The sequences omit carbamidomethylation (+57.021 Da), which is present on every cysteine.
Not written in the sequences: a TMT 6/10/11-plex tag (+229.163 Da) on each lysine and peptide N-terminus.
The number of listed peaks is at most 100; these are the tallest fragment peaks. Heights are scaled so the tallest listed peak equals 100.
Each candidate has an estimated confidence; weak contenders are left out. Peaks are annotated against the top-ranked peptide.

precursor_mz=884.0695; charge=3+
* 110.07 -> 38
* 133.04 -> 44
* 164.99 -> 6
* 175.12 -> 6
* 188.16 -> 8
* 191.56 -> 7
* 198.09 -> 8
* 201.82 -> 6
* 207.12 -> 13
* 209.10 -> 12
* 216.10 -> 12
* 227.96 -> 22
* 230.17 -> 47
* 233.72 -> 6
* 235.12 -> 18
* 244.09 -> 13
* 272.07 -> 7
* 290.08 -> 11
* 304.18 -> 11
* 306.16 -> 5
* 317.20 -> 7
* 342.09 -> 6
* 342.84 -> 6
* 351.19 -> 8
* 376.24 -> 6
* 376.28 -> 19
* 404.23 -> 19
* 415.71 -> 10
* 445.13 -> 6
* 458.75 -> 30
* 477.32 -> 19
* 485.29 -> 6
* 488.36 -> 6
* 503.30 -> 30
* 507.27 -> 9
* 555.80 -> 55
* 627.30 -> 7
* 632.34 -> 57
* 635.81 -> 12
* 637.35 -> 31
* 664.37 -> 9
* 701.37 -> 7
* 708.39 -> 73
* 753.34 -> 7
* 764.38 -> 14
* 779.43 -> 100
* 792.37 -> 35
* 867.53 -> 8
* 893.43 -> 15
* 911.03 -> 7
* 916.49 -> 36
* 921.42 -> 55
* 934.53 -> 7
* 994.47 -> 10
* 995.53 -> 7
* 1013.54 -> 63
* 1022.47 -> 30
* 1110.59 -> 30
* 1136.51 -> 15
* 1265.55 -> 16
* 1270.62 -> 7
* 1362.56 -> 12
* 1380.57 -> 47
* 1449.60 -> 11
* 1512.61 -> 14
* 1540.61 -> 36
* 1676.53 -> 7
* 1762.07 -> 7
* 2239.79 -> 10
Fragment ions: 376.28 [y1 +K] | 477.32 [y2 +T] | 637.35 [y3 +C] | 708.39 [y4 +A] | 779.43 [y5 +A] | 916.49 [y6 +H] | 458.75 [y6²⁺] | 1013.54 [y7 +P] | 507.27 [y7²⁺] | 1110.59 [y8 +P] | 555.80 [y8²⁺] | 1270.62 [y9 +C] | 635.81 [y9²⁺] | 317.20 [b1 +S] | 404.23 [b2 +S] | 503.30 [b3 +V] | 632.34 [b4 +E] | 792.37 [b5 +C] | 921.42 [b6 +E] | 1022.47 [b7 +T] | 1136.51 [b8 +N] | 1265.55 [b9 +E] | 1380.57 [b10 +D] | 1540.61 [b11 +C] | 995.53 [y7-H2O] | 627.30 [y9-NH3²⁺] | 485.29 [b3-H2O] | 1362.56 [b10-H2O] | 376.24 [a2] | 764.38 [a5] | 893.43 [a6] | 994.47 [a7] | 1512.61 [a11] | 198.09 [int(TN-H2O)] | 207.12 [int(PH-CO)] | 209.10 [int(HA)] | 216.10 [int(TN)] | 235.12 [int(PH)] | 244.09 [int(NE)] | 272.07 [int(EC-H2O)] | 290.08 [int(EC)] | 306.16 [int(PHA)] | 110.07 [imm. H] | 133.04 [imm. C(cam)] | 230.17 [tag ion]
Potential peptides:
1) SSVECETNEDCPPHAACTK - 0.99
Modifications: only the fixed ones; Mass error: -0.3 ppm; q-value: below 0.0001; Observed mass: 2649.187 Da; Order not fixed by the main ion series: none

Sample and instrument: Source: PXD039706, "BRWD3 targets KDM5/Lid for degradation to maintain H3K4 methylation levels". Organism: Drosophila melanogaster. The sample: material: embryos; time: 18-24 h after egg laying; extract: anti-HA immunoprecipitation; mixed conditions: BRWD3-HA IP and Oregon-R control IP, 3 replicates each. The protease here was trypsin. Note that the data were acquired on Orbitrap Fusion with HCD fragmentation.